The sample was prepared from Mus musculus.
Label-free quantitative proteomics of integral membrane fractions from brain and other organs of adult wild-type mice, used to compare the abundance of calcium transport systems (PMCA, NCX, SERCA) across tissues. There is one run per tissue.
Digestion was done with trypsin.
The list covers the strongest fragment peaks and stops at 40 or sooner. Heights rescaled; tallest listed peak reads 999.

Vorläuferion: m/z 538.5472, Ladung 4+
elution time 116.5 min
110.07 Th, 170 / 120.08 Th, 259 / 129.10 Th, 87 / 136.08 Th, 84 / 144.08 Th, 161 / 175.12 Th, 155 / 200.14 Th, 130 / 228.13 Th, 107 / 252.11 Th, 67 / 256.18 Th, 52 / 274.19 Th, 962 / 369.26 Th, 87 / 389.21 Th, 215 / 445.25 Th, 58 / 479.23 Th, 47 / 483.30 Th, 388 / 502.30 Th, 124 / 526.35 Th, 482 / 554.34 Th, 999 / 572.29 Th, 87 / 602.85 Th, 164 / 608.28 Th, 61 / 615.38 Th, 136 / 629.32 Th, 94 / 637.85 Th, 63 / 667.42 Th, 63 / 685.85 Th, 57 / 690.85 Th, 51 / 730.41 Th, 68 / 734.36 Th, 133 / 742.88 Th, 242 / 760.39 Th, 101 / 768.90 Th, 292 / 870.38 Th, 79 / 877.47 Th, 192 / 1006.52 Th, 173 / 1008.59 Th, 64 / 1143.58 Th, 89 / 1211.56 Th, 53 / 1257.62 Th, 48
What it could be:
1) RVINAININHEFDLLDVR, confident, 99%
Monoisotopic mass: 2150.1596 Da
Mass error: +0.0 ppm
Matched intensity: 83%
From protein: Beta-1,4-mannosyl-glycoprotein 4-beta-N-acetylglucosaminyltransferase (Mgat3, Q10470)
Protein's organism: Mus musculus
Precursor neutral mass: 2150.160 Da
Peak assignments: {"imm(H)": 110.07, "y1": 175.12, "int(IN-CO)": 200.14, "int(IN)": 228.13, "int(NH)": 252.11, "b2": 256.18, "y2": 274.19, "b3": 369.26, "y3": 389.21, "int(NINH)": 479.23, "b4": 483.30, "y4": 502.30, "a5": 526.35, "b5": 554.34, "y9++": 572.29, "y5": 615.38, "b11++": 637.85, "b6": 667.42, "y11++": 685.85, "y6": 730.41, "y12-NH3++": 734.36, "y12++": 742.88, "b13-NH3++": 760.39, "b13++": 768.90, "y7": 877.47, "y8": 1006.52, "b9": 1008.59, "y9": 1143.58, "y10": 1257.62}